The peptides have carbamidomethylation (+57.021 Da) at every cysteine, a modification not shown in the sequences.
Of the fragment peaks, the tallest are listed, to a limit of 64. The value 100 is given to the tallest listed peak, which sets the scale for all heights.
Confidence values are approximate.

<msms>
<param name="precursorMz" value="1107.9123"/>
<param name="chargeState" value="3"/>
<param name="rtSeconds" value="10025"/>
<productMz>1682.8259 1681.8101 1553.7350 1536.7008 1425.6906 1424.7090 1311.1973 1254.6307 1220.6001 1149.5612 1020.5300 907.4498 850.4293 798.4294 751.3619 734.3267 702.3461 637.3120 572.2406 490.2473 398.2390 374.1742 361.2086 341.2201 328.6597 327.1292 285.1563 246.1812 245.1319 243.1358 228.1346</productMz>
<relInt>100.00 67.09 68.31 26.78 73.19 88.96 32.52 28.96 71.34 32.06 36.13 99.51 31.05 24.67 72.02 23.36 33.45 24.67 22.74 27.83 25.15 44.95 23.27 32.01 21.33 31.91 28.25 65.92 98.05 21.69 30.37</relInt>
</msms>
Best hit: MLETNLLNLGILDTVKEGFAELGVNFEDVK
Posterior probability: 99%
Modified residues: none
Monoisotopic mass: 3320.7214 Da
Bond coverage: 16 of 29
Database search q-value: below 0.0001
Protein's organism: Streptococcus mutans
Residues the ladder does not order: M1-L2, T4-L6, L7-V15, G18-F19, V29-K30
Fragment assignments:
y2	246.1812
y3	361.2086
y4	490.2473
y5	637.3120
y6	751.3619
y7	850.4293
y8	907.4498
y9	1020.5300
y10	1149.5612
y11	1220.6001
y13	1424.7090
y14	1553.7350
y15	1681.8101
b2	245.1319
b3	374.1742
b6	702.3461
y6-17	734.3267
y14-17	1536.7008
b5-17	572.2406
NL internal	228.1346
NLG internal	285.1563
NLL internal	341.2201
LNLG internal	398.2390
y15 iso1	1682.8259

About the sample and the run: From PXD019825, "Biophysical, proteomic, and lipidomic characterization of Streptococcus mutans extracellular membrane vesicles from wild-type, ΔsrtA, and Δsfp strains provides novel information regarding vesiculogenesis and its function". Sample: Streptococcus mutans serotype C. Enzyme used for proteolysis: trypsin. Instrument of acquisition: Q Exactive HF.